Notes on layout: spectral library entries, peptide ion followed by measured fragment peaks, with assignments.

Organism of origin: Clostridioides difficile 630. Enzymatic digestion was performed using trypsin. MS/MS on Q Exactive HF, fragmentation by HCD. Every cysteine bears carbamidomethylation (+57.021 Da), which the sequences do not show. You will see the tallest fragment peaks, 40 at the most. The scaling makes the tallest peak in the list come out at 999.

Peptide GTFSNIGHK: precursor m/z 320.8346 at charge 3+
```text
103.0546;58
110.0239;41
110.0718;190 "imm. H"
113.0715;150
120.0812;999 "imm. F"
129.1025;137 "y1-H2O"
130.0866;75 "y1-NH3"
131.0816;208 "a2"
136.0760;52
141.0664;56 "b2-H2O"
141.1026;64
147.1132;129 "y1"
148.0760;50
159.0771;81 "b2"
162.0916;54
166.0615;56
166.0865;69
167.0927;65 "internal GH-CO"
171.0767;198
175.1192;81
178.0611;42
189.1024;48
195.0877;164 "internal GH"
200.1395;51
202.0826;48 "internal SN"
207.1121;120
221.1283;76
235.1211;119
260.1414;41
266.1609;52 "y2-H2O"
284.1720;61 "y2"
288.2030;92
306.1563;45
314.6929;228
328.1795;56 "y6++"
341.1943;206 "y3"
454.2788;97 "y4"
458.3090;143
568.3246;93 "y5"
655.3525;211 "y6"
```
How sure: 99%

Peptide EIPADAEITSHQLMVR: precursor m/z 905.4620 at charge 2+
```text
120.0808;45
129.1027;43
136.0757;113
141.1028;99 "internal PA-CO"
147.1133;32
169.0974;76 "internal PA"
175.1197;179 "y1"
197.1297;24
215.1397;330 "a2"
284.1243;428 "internal PAD"
299.1415;26
305.9905;135
327.1668;48
355.1218;81
355.1633;132 "internal PADA"
405.2283;100 "y3"
456.2119;23
484.2021;308 "internal PADAE"
518.3101;91 "y4"
569.2923;32 "a6"
597.2839;125 "b6"
598.2950;22
642.8392;94 "y11++"
646.3693;105 "y5"
680.3339;25
698.1392;29
700.3597;90 "y12++"
735.8641;31 "y13++"
775.3923;105 "y14-H2O++"
783.4337;163 "y6"
784.4003;999 "y14++"
870.4620;257 "y7"
971.5103;634 "y8"
1084.5936;325 "y9"
1126.5315;26
1213.6412;224 "y10"
1284.6807;164 "y11"
1399.7067;186 "y12"
1470.7308;46 "y13"
1567.7823;139 "y14"
```
How sure: 99%

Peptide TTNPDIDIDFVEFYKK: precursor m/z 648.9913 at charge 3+
```text
103.0395;347
112.0763;186
120.0811;709 "imm. F"
129.1024;731 "y1-H2O"
130.0865;999 "y1-NH3"
133.0863;214
136.0759;466 "imm. Y"
147.1130;268 "y1"
157.0972;308
175.1078;640 "a2"
185.0921;442 "b2-H2O"
195.0770;82
201.1234;320 "internal DI-CO"
203.1023;440 "b2"
210.0145;164
210.0389;112
212.1034;249 "internal NP"
213.0870;766 "internal PD"
229.1183;196 "internal DI"
249.1609;316
275.2071;216 "y2"
277.1548;164
292.1661;175 "internal YK"
326.1715;177 "internal PDI"
344.1465;221 "internal DID"
438.2727;190 "y3"
441.1986;621 "internal PDID"
491.2153;79 "internal DIDF"
585.3378;305 "y4"
669.3093;223 "internal PDIDID"
714.3792;435 "y5"
813.4541;215 "y6"
814.9151;239 "y13++"
908.5131;239
960.5220;255 "y7"
1021.5995;187
1075.5497;492 "y8"
1188.6299;141 "y9"
1303.6620;328 "y10"
1417.7306;82
```
How sure: 99%